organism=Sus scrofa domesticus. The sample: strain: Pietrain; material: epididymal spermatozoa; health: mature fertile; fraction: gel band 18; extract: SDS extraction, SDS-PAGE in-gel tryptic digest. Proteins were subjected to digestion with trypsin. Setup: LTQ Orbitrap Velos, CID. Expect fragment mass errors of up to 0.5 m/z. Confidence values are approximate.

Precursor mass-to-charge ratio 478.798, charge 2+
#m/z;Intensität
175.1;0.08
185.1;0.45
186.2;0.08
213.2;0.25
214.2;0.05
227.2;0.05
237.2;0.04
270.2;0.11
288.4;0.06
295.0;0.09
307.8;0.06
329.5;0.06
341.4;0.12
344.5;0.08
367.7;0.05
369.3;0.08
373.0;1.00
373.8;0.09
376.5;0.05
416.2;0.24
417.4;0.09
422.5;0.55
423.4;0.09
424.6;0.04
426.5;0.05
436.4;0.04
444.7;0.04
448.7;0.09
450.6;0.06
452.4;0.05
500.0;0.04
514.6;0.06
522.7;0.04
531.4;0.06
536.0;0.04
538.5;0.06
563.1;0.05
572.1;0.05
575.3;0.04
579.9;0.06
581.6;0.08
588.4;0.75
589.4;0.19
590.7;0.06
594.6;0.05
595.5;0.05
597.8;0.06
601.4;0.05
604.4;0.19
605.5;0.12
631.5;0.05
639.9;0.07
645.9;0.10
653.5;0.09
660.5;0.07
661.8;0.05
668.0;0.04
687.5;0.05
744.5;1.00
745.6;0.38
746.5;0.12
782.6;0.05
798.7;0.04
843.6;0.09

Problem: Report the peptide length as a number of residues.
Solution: Its length is 9 residues.

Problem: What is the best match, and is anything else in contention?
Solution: IVGVGDKIR, 99%

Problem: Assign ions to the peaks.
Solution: y1 (175.1), a2 (185.1), b2 (213.2), b3 (270.2), y2 (288.4), y5^2+ (295.0), b4 (369.3), y7^2+ (373.0), y3 (416.2), y3 M+1 (417.4), y8^2+ (422.5), y4 (531.4), y5 (588.4), y5 M+1 (589.4), y6 (687.5), y7 (744.5), y7 M+1 (745.6), b8 (782.6), y8 (843.6)

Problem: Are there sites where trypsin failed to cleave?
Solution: Missed cleavage count: 1; located after K7.

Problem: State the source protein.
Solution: ATP synthase subunit gamma (ATP5C1, A0A0B8RW24), residues 130 to 138.

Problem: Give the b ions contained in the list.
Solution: b2, b3, b4 and b8.

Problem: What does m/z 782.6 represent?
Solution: The ion at m/z 782.6 is b8, corresponding to the first 8 residues (IVGVGDKI), charge 1+.